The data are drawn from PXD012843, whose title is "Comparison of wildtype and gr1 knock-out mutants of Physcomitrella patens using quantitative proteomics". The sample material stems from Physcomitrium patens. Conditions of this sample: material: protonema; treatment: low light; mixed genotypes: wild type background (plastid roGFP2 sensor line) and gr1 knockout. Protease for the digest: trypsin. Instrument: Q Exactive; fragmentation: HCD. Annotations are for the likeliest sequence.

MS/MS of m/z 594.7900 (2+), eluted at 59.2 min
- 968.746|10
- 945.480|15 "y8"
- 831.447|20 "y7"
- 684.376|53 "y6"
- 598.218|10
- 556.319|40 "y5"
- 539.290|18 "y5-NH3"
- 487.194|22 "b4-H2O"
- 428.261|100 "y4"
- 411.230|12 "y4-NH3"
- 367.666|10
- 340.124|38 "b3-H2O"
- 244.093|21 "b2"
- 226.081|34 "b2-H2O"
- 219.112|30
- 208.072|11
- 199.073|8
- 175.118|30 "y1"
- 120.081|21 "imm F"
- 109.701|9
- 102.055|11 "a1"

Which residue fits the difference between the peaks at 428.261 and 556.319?
The spacing of 128.058 matches glutamine (Q), whose residue mass is 128.059.

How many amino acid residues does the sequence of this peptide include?
10 residues long.

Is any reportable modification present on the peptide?
None.

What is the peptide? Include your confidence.
ENNFQQPGVR (confidence 0.99)

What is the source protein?
Catalase (LOC112295181, A9RDR1), residues 425 to 434.

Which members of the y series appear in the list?
y1, y4, y5, y6, y7 and y8.